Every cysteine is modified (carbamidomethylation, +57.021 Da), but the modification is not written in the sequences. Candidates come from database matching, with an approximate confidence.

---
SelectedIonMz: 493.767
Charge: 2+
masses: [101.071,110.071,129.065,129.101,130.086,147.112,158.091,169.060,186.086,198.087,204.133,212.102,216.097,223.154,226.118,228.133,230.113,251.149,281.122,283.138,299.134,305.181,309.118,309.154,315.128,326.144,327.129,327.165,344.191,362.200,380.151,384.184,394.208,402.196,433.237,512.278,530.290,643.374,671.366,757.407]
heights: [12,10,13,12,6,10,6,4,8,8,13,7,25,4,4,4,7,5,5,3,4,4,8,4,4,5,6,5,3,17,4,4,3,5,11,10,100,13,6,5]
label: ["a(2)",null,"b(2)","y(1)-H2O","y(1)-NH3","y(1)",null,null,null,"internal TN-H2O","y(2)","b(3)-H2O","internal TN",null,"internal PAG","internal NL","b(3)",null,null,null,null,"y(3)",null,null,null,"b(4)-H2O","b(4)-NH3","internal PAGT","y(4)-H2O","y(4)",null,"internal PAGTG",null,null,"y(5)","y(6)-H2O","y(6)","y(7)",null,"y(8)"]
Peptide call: GATNLPAGTGK
Estimated confidence: near certain
Chemical formula: C41H71N13O15; Theoretical neutral mass: 985.5193 Da; Share of listed intensity explained: 78%; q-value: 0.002; Measured neutral mass: 985.519 Da; Order not fixed by the main ion series: G1-A2

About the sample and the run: The digestion used trypsin. The mass spectrometer was Q Exactive. Where isotope peaks gave a fragment's charge, it was converted to its singly charged m/z.